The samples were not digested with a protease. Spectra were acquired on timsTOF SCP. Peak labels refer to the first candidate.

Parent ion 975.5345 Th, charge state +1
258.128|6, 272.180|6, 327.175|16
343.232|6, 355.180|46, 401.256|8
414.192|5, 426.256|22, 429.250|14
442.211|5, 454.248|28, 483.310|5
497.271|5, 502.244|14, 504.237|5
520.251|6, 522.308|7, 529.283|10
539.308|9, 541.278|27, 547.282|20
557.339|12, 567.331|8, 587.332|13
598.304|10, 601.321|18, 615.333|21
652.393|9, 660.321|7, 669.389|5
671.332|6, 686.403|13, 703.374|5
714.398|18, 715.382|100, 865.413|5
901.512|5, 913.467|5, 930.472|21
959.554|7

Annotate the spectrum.
int. PAW (355.180), a4 (401.256), b4 (429.250), int. PAWV (454.248), y5-H2O (529.283), int. PAWVS (541.278), y5 (547.282), a5 (587.332), int. PAWVSG (598.304), b5 (615.333), a6 (686.403), b6 (714.398), y7 (715.382)

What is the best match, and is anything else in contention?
{"FLPAWVSGV": "99%"}